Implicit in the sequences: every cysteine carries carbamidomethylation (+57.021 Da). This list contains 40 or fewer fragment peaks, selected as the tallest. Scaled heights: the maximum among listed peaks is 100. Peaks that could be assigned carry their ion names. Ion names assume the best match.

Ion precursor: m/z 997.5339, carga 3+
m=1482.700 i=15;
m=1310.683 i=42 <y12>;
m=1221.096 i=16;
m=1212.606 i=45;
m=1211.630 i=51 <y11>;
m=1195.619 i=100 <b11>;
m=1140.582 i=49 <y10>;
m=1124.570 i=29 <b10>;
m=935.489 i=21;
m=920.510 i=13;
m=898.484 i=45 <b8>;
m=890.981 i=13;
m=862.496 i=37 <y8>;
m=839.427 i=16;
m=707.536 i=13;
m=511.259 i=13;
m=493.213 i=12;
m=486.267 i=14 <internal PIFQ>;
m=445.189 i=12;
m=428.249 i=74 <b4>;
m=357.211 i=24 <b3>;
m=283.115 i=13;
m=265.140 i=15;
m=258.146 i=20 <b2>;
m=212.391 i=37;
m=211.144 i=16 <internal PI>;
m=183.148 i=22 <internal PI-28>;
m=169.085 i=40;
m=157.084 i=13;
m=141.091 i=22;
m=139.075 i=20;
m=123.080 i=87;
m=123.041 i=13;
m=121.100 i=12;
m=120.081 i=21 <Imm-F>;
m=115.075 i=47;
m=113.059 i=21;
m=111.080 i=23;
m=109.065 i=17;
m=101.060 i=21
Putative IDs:
#1 [Carbamyl]-TIVAINKDPEAPIFQVADYGIVADLFK - speculative, 35%
Measured neutral mass: 2989.580 Da

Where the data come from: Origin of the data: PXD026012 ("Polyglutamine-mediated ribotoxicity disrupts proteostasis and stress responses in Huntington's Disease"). Organisms in this study: Homo sapiens and Mus musculus. Conditions of this sample: method: HCD, Orbitrap MS/MS peak list (MaxQuant). Enzymatic digestion was performed using trypsin. Peaks come from MaxQuant's processed lists, in which most multiply charged fragments are given as 1+.